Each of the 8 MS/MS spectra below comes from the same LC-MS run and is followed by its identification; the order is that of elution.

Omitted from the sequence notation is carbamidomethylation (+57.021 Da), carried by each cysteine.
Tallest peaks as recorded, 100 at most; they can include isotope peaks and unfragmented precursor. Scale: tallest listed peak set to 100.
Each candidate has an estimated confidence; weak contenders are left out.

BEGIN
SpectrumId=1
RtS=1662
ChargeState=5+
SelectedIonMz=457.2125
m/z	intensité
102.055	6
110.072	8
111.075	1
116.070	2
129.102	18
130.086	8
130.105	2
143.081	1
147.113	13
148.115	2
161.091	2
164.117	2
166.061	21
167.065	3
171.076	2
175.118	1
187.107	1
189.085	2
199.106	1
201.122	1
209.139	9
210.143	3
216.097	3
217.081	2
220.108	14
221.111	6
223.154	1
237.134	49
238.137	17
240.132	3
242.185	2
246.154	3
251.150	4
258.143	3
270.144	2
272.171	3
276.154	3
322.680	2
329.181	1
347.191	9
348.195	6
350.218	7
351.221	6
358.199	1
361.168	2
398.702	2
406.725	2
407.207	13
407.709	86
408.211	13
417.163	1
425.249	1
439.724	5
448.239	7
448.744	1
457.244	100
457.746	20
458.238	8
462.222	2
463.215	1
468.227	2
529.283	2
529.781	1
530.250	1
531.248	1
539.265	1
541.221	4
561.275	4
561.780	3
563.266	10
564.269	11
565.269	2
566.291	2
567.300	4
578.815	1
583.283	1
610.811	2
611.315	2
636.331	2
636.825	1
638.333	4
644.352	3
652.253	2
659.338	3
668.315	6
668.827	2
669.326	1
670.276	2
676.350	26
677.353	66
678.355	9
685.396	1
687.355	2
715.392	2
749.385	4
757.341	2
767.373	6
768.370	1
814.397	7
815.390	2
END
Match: EGKEDEASTDVDEKPKETM(ox)K (90%)
Assignments:
- a1, 102.06
- y1-H2O, 129.10
- y1-NH3, 130.09
- y1-H2O 13C, 130.11
- y1, 147.11
- y1 13C, 148.12
- b5-H2O, 541.22
- y9 2+, 561.28
- y9 2+ 13C, 561.78
- y10 2+, 610.81
- y10 2+ 13C, 611.32
- y11 2+, 668.32
- b6-H2O, 670.28
- y6, 749.39
Probably co-isolated: VHLTDAEK (2+), giving b2 237.13, y2 276.15, y3 347.19, b3 350.22, y5 563.27, b5 566.29, y6 676.35

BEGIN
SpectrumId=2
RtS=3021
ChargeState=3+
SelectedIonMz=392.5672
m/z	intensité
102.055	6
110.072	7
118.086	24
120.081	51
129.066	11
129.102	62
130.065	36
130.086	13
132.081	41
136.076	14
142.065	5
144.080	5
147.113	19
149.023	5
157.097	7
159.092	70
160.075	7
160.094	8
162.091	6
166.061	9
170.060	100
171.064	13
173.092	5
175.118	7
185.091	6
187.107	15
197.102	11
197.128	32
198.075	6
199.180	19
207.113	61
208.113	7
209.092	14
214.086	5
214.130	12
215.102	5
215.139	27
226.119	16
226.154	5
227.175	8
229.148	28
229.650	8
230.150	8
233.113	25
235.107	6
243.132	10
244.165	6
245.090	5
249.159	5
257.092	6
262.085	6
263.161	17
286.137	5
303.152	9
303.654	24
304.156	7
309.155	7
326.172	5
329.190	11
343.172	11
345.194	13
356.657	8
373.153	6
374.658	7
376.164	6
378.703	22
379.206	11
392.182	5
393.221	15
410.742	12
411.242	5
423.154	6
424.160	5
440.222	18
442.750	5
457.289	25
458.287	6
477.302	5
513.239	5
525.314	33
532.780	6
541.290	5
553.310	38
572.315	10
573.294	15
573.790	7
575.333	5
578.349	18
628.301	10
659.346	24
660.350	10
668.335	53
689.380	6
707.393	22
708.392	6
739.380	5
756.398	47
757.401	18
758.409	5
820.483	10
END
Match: EIILETTTKK (90%)
Assignments:
- a1, 102.06
- y1-H2O, 129.10
- y1-NH3, 130.09
- y1, 147.11
- a2, 215.14
- b2, 243.13
- y6-H2O 2+, 345.19
- y7 2+, 410.74
- y7 2+ 13C, 411.24
- y4, 477.30
- y5, 578.35
- y6-H2O, 689.38
- y6, 707.39
- y6 13C, 708.39
- y7, 820.48

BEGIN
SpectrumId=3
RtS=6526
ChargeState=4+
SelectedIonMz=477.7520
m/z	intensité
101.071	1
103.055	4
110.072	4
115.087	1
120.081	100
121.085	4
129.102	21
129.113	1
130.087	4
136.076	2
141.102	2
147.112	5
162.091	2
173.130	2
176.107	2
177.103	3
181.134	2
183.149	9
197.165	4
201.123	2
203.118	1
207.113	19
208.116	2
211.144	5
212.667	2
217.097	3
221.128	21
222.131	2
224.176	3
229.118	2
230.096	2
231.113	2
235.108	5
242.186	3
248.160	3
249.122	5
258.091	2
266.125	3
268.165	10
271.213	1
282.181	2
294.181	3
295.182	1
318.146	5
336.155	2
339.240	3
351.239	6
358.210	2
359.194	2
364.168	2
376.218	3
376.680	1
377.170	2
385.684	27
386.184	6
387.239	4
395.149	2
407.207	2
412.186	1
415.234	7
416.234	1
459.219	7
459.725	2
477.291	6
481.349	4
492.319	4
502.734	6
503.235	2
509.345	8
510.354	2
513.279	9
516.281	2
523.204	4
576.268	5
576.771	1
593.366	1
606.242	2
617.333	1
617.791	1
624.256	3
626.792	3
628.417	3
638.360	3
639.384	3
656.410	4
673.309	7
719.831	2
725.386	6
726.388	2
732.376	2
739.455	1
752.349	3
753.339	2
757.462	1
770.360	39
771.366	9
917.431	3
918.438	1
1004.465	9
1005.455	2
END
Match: KLPLGFTFSFPCHQTK (99%)
Assignments:
- Imm-Q, 101.07
- Imm-H, 110.07
- Imm-F, 120.08
- Imm-F 13C, 121.09
- y1-H2O, 129.10
- y1-NH3, 130.09
- y1, 147.11
- int. LP-CO, 183.15
- int. FS-CO, 207.11
- int. FS-CO 13C, 208.12
- int. LP, 211.14
- int. FS-H2O, 217.10
- int. FT-CO, 221.13
- int. FT-CO 13C, 222.13
- b2-H2O, 224.18
- int. PC-CO, 230.10
- int. FT-H2O, 231.11
- int. FS, 235.11
- b2, 242.19
- y2, 248.16
- int. FT, 249.12
- int. PC, 258.09
- int. HQ, 266.13
- int. PLG, 268.17
- int. TFS-H2O, 318.15
- int. TFS, 336.16
- b3, 339.24
- y3-H2O, 358.21
- y3-NH3, 359.19
- y3, 376.22
- y6-H2O 2+, 376.68
- y6-NH3 2+, 377.17
- y6 2+, 385.68
- y6 2+ 13C, 386.18
- int. PCH, 395.15
- int. PLGF, 415.23
- int. PLGF 13C, 416.23
- y7 2+, 459.22
- y7 2+ 13C, 459.73
- a5, 481.35
- b5-NH3, 492.32
- y8 2+, 502.73
- y8 2+ 13C, 503.24
- b5, 509.35
- y4, 513.28
- int. PLGFT, 516.28
- int. PCHQ, 523.20
- y9 2+, 576.27
- y9 2+ 13C, 576.77
- y10-H2O 2+, 617.79
- int. PCHQT, 624.26
- y10 2+, 626.79
- a6, 628.42
- b6-NH3, 639.38
- b6, 656.41
- y5, 673.31
- y12-H2O 2+, 719.83
- b7-H2O, 739.46
- y6-H2O, 752.35
- y6-NH3, 753.34
- b7, 757.46
- y6, 770.36
- y6 13C, 771.37
- y7, 917.43
- y7 13C, 918.44
- y8, 1004.47

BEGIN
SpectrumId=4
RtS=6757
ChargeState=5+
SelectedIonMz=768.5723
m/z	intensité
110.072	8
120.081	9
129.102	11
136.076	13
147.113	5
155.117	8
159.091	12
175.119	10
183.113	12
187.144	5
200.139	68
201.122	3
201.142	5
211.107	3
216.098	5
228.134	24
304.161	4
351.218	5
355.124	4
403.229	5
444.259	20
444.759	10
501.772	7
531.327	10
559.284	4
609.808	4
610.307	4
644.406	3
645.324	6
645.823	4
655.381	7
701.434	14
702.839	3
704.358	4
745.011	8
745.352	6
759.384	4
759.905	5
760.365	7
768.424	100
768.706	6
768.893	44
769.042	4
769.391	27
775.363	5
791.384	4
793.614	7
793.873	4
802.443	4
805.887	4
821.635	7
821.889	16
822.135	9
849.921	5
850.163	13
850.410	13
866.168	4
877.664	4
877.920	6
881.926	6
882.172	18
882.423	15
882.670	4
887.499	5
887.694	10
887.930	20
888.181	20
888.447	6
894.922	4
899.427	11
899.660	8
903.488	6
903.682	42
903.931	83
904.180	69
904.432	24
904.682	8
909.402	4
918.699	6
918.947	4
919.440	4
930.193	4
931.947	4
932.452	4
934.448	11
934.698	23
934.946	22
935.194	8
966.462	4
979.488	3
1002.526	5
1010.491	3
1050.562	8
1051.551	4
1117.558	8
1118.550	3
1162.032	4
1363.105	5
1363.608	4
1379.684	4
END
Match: NLSQILSDREEIAHHM(ox)QSTLDDATDDWGIKVER (99%)
Assignments:
- Imm-H, 110.07
- Imm-W, 159.09
- y1, 175.12
- a2, 200.14
- a2 13C, 201.14
- b2-NH3, 211.11
- b2, 228.13
- y2, 304.16
- y6 2+, 351.22
- y3, 403.23
- y7 2+, 444.26
- y7 2+ 13C, 444.76
- y8 2+, 501.77
- y4, 531.33
- y9 2+, 559.28
- y10 2+, 609.81
- y10 2+ 13C, 610.31
- y5, 644.41
- y11 2+, 645.32
- y11 2+ 13C, 645.82
- y6, 701.43
- y12 2+, 702.84
- y19 3+, 745.01
- y19 3+ 13C, 745.35
- y13 2+, 760.37
- y7, 887.50
- y17-NH3 2+, 966.46
- y8, 1002.53
- y9, 1117.56

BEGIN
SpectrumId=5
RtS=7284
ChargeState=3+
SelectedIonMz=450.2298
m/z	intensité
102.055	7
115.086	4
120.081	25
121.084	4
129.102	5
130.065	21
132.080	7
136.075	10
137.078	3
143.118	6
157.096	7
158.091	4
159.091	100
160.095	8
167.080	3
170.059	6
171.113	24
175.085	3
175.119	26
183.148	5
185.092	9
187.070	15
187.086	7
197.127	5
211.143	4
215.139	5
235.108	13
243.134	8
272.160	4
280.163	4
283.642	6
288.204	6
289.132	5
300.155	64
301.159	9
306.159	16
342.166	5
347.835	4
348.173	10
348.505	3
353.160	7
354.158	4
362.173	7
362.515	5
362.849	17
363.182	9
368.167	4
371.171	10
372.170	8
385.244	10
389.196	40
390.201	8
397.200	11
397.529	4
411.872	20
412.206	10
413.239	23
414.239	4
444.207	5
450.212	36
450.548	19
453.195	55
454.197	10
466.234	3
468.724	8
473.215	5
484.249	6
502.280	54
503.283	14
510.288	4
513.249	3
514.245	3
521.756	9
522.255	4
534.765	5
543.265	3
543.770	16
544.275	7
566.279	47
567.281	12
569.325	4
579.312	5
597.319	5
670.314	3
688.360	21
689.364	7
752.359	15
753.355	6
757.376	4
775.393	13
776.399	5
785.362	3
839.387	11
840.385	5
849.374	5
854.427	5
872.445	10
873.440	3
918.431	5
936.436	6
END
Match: LGELPSWIM(ox)MR (99%)
Assignments:
- Imm-E, 102.06
- a2, 143.12
- int. PS-CO, 157.10
- y1-NH3, 158.09
- Imm-W, 159.09
- Imm-W 13C, 160.10
- int. PS-H2O, 167.08
- b2, 171.11
- y1, 175.12
- int. LP-CO, 183.15
- int. PS, 185.09
- int. GE, 187.07
- int. LP, 211.14
- int. EL-CO, 215.14
- int. EL, 243.13
- a3, 272.16
- y4 2+, 283.64
- y2-NH3, 289.13
- b3, 300.16
- b3 13C, 301.16
- y2, 306.16
- int. PSW-H2O, 353.16
- y5-NH3 2+, 368.17
- int. PSW, 371.17
- a4, 385.24
- y3-CH4SO, 389.20
- y3-CH4SO 13C, 390.20
- b4, 413.24
- b4 13C, 414.24
- y3, 453.20
- y3 13C, 454.20
- y7 2+, 468.72
- y4-CH4SO, 502.28
- y4-CH4SO 13C, 503.28
- b5, 510.29
- y4, 566.28
- y4 13C, 567.28
- a6, 569.33
- b6-H2O, 579.31
- b6, 597.32
- y5-CH4SO, 688.36
- y5-CH4SO 13C, 689.36
- y5, 752.36
- y5 13C, 753.36
- y6-CH4SO, 775.39
- y6-CH4SO 13C, 776.40
- y6, 839.39
- y6 13C, 840.39
- y7-CH4SO, 872.45
- y7-H2O, 918.43
- y7, 936.44

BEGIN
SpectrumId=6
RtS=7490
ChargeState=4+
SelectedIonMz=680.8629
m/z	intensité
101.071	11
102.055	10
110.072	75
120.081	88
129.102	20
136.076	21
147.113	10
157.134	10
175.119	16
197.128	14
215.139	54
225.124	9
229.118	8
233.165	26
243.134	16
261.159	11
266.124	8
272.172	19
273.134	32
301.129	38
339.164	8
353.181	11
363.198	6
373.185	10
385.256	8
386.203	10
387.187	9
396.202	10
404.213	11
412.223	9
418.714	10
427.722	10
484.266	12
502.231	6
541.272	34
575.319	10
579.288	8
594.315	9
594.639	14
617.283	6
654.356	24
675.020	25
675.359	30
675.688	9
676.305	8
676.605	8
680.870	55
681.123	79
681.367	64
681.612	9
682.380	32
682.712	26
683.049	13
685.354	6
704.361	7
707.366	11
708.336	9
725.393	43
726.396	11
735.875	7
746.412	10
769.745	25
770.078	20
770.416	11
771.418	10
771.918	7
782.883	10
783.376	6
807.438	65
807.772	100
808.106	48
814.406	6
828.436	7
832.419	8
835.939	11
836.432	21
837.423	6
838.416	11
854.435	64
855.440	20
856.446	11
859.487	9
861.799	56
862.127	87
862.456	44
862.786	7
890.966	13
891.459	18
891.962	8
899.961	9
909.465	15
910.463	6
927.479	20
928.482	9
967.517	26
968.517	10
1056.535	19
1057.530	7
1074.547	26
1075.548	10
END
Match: HYLFDVQRNNIALALEVTYRER (90%)
Assignments:
- Imm-Q, 101.07
- Imm-E, 102.06
- Imm-H, 110.07
- Imm-F, 120.08
- Imm-Y, 136.08
- y1, 175.12
- a2, 273.13
- b2, 301.13
- b3-H2O, 396.20
- y6 2+, 412.22
- b5, 676.31
- parent-NH3 4+, 676.61
- y19 3+, 769.75
- y19 3+ 13C, 770.08
- y19 3+ 13C2, 770.42
- y20 3+, 807.44
- y20 3+ 13C, 807.77
- y20 3+ 13C2, 808.11
- b14 2+, 828.44
- y21 3+, 861.80
- y21 3+ 13C, 862.13
- y21 3+ 13C2, 862.46
- y21 3+ 13C3, 862.79
Probably co-isolated: EIQEKLDAFIEALHQEK (3+), giving y1 147.11, b2 243.13, y3 404.21, y4 541.27, y5 654.36, y6 725.39, y7 854.44, b7 856.45, b8 927.48, y8 967.52, b9 1074.55

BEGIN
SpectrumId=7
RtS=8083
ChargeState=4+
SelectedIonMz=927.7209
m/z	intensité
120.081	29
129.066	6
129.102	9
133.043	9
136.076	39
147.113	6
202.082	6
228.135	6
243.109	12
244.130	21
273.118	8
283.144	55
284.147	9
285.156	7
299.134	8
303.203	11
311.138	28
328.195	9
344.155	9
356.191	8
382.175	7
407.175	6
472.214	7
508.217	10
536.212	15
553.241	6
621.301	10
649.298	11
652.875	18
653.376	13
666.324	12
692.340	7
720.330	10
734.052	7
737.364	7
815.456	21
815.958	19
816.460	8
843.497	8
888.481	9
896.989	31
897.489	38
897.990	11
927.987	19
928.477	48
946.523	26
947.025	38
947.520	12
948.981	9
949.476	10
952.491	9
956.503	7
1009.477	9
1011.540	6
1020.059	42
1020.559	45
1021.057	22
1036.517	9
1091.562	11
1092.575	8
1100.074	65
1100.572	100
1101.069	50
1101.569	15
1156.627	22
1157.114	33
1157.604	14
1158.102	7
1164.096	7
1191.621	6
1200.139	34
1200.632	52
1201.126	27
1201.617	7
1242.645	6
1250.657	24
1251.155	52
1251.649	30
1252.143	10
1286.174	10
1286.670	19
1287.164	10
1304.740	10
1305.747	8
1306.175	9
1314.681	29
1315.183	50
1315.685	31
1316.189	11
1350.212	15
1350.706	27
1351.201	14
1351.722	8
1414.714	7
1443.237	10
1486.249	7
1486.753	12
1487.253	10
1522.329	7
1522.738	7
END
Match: YFAGNLASGGAAGATSLCFVYPLDFARTRLAADVGK (99%)
Assignments:
- Imm-F, 120.08
- int. AG, 129.07
- y1-H2O, 129.10
- Imm-C(cam), 133.04
- Imm-Y, 136.08
- y1, 147.11
- int. SGG, 202.08
- int. NL, 228.14
- int. AGN, 243.11
- int. ASGG, 273.12
- a2, 283.14
- a2 13C, 284.15
- int. GNL, 285.16
- y3, 303.20
- b2, 311.14
- y7-H2O 2+, 328.20
- int. AGNL, 356.19
- b3, 382.18
- int. CFV, 407.18
- b5-NH3, 536.21
- b5, 553.24
- b6-NH3, 649.30
- y12 2+, 652.88
- y12 2+ 13C, 653.38
- b6, 666.32
- b7-NH3, 720.33
- b7, 737.36
- y15 2+, 815.46
- y15 2+ 13C, 815.96
- y15 2+ 13C2, 816.46
- y16-NH3 2+, 888.48
- y16 2+, 896.99
- y16 2+ 13C, 897.49
- y16 2+ 13C2, 897.99
- y17 2+, 946.52
- y17 2+ 13C, 947.03
- y17 2+ 13C2, 947.52
- b11, 1009.48
- y18-NH3 2+, 1011.54
- y18 2+, 1020.06
- y18 2+ 13C, 1020.56
- y18 2+ 13C2, 1021.06
- y19-NH3 2+, 1091.56
- y19 2+, 1100.07
- y19 2+ 13C, 1100.57
- y19 2+ 13C2, 1101.07
- y19 2+ 13C3, 1101.57
- y20 2+, 1156.63
- y21-NH3 2+, 1191.62
- y21 2+, 1200.14
- y21 2+ 13C, 1200.63
- y21 2+ 13C2, 1201.13
- y22 2+, 1250.66
- y22 2+ 13C, 1251.16
- y22 2+ 13C2, 1251.65
- y22 2+ 13C3, 1252.14
- y23 2+, 1286.17
- y23 2+ 13C, 1286.67
- y23 2+ 13C2, 1287.16
- y12, 1304.74
- y12 13C, 1305.75
- y24-NH3 2+, 1306.18
- y24 2+, 1314.68
- y24 2+ 13C, 1315.18
- y24 2+ 13C2, 1315.69
- y24 2+ 13C3, 1316.19
- y25 2+, 1350.21
- y25 2+ 13C, 1350.71
- y25 2+ 13C2, 1351.20
- y29 2+, 1486.25
- y29 2+ 13C, 1486.75
- y29 2+ 13C2, 1487.25

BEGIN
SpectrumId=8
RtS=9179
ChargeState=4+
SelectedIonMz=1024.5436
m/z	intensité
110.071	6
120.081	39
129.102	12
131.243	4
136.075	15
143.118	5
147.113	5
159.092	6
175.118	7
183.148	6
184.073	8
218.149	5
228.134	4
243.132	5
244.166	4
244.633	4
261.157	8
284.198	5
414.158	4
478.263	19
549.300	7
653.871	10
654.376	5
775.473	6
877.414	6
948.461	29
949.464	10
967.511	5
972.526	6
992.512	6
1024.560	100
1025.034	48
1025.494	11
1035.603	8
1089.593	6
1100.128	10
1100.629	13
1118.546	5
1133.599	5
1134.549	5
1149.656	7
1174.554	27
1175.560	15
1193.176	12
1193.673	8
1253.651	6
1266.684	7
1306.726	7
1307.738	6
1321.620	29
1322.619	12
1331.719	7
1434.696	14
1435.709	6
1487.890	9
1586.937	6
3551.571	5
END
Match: (pyro)-QFAPIHAEAPEFIEM(ox)SVEQEILVTGIKVVDLLAPYAK (90%)
Assignments:
- Imm-H, 110.07
- Imm-F, 120.08
- y1-H2O, 129.10
- Imm-Y, 136.08
- y1, 147.11
- y2, 218.15
- int. IE, 243.13
- int. FI, 261.16
- y4, 478.26
- y5, 549.30
- y7, 775.47
- b8, 877.41
- b9, 948.46
- b9 13C, 949.46
- y9-NH3, 972.53
- y19 2+, 1035.60
- y20 2+, 1100.13
- y20 2+ 13C, 1100.63
- y21 2+, 1149.66
- b11, 1174.55
- b11 13C, 1175.56
- y22 2+, 1193.18
- y22 2+ 13C, 1193.67
- y23 2+, 1266.68
- b12, 1321.62
- b12 13C, 1322.62
- b13, 1434.70
- b13 13C, 1435.71
- y14, 1487.89
- y15, 1586.94

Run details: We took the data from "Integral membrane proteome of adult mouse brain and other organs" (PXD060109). The sample material stems from Mus musculus. Sample details: genotype: wild type; material: heart; extract: integral membrane fraction (carbonate-extracted); time: adult. Digestion protease: trypsin.